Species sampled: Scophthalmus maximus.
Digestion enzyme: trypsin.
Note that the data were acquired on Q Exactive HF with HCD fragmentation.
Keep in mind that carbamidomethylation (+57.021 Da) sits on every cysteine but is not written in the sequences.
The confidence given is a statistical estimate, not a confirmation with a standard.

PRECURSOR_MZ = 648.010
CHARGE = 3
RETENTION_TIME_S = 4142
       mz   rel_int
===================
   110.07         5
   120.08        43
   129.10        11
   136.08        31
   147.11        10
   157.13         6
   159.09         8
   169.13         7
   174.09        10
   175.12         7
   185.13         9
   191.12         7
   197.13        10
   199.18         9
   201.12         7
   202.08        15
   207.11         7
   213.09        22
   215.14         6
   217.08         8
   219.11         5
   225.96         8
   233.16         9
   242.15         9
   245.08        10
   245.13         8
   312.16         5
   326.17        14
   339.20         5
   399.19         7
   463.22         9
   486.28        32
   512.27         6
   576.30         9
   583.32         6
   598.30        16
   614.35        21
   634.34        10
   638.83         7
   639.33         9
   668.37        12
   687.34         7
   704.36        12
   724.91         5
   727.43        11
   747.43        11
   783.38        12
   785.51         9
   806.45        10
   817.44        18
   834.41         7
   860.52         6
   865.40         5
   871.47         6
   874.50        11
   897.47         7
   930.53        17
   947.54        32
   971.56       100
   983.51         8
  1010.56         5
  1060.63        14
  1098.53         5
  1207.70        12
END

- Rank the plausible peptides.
  1. NSEYLQFISILEETKK - 99%

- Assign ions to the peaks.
  120.08  imm(F)
129.10  y1-H2O+
136.08  imm(Y)
147.11  y1+
174.09  a2+
202.08  b2+
634.34  y5+
668.37  y11++
724.91  y12++
747.43  y6+
806.45  y13++
860.52  y7+
930.53  y8-NH3+
947.54  y8+
1060.63  y9+
1207.70  y10+
Probably mixed in: IAAATIGNANILLQIDNSK (3+), giving b2+ 185.13, y4+ 463.22, y5+ 576.30, y6+ 704.36, y7+ 817.44, b11+ 1010.56